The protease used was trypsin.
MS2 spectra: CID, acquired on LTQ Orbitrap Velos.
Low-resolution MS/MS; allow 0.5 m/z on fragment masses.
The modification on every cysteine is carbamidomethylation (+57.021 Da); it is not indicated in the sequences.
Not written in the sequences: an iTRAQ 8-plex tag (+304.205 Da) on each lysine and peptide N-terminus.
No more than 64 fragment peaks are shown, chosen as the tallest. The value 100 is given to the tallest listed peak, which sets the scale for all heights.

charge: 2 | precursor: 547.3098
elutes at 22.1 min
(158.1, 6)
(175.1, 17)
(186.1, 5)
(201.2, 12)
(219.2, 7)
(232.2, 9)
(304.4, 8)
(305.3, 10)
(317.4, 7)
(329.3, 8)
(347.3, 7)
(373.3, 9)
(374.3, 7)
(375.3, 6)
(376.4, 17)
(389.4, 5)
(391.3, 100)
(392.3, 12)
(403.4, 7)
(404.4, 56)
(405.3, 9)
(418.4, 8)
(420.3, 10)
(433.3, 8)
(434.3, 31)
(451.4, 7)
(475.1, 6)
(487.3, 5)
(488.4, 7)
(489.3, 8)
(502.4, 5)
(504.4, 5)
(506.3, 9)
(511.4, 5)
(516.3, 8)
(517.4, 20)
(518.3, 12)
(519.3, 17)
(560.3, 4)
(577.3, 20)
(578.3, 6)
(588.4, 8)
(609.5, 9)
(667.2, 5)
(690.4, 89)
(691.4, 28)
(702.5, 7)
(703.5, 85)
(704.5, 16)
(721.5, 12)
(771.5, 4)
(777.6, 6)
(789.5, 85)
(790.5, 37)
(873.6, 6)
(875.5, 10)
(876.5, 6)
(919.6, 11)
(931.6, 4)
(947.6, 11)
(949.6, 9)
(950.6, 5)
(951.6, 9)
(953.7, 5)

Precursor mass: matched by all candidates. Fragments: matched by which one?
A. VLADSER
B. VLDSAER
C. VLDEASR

Choose A, VLADSER. Per candidate, the matched b and y ions number 12 for A, 9 for B and 6 for C.

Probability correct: 99%
Peak identities:
175.1 y1
391.3 y3
506.3 y4
577.3 y5
690.4 y6
404.4 b1
517.4 b2
588.4 b3
703.5 b4
919.6 b6
158.1 y1-NH3
373.3 y3-H2O
376.4 a1
392.3 y3+i
405.3 b1+i
578.3 y5+i
691.4 y6+i
704.5 b4+i